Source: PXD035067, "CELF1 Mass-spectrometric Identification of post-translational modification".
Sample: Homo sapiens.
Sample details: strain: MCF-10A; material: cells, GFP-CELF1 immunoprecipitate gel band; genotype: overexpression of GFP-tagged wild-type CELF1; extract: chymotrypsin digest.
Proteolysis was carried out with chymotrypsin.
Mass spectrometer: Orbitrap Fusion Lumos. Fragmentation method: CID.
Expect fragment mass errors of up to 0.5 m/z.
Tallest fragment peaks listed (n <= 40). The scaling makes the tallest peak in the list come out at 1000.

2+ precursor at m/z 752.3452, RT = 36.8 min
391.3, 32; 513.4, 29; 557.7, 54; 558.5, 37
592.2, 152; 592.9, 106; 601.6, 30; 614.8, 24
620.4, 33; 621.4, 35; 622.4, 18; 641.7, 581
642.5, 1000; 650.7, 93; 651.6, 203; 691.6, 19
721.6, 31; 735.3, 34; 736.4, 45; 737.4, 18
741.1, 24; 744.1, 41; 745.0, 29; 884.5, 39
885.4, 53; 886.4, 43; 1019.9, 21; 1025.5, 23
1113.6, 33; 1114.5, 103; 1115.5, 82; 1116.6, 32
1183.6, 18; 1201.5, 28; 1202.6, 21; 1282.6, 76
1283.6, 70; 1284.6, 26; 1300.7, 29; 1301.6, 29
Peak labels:
391.3 → y3 +SVW
620.4 → y6 +SAA
884.5 → b7
1113.6 → b10 +SAA
1025.5 → b9-NH3
1183.6 → b11-NH3
1282.6 → b12-NH3
1283.6 → b12-NH3 isotope
Best match: (pyro)-QQQM(ox)QQISAASVW [about even]; or AMTSLDYSRFQAN [less likely]